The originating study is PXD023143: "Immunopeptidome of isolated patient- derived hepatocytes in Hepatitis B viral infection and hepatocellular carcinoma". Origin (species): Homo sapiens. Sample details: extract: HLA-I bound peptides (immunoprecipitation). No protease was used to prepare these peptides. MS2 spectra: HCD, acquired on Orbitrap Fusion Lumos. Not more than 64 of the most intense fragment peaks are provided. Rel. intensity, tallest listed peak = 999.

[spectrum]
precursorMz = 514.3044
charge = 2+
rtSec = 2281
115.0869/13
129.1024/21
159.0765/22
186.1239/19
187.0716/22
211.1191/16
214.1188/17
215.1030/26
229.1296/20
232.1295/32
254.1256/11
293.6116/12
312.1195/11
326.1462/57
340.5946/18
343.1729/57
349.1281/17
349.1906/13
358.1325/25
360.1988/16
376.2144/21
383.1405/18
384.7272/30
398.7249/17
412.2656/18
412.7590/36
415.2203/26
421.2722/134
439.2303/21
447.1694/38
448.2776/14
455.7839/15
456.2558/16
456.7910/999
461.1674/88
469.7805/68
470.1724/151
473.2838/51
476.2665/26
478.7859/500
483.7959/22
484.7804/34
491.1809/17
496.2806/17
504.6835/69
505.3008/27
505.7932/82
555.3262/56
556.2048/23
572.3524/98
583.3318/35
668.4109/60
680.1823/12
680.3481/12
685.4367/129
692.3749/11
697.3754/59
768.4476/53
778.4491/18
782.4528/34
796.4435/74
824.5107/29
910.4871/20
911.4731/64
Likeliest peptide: DARIVINRA
Confidence: near certain
Modified residues: none
Molecular formula: C43H78N16O13
Calculated mass: 1026.5934 Da
Backbone bonds with an ion: 8 of 8
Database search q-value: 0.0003
From protein: Proteasome subunit alpha type-7 (PSMA7, O14818)
Location: 79-87
Taxon: Homo sapiens
Residues whose order the peaks leave open: none
Peak labels: 159.0765 = a2+, 187.0716 = b2+, 229.1296 = y2-NH3+, 326.1462 = b3-NH3+, 343.1729 = b3+, 360.1988 = y3+, 412.7590 = y7-NH3++, 421.2722 = y7++, 439.2303 = b4-NH3+, 448.2776 = y8-NH3++, 456.2558 = b4+, 456.7910 = y8++, 469.7805 = b8++, 473.2838 = y4+, 505.3008 = parent-H2O++, 505.7932 = parent-NH3++, 555.3262 = b5+, 572.3524 = y5+, 668.4109 = b6+, 685.4367 = y6+, 782.4528 = b7+, 824.5107 = y7-NH3+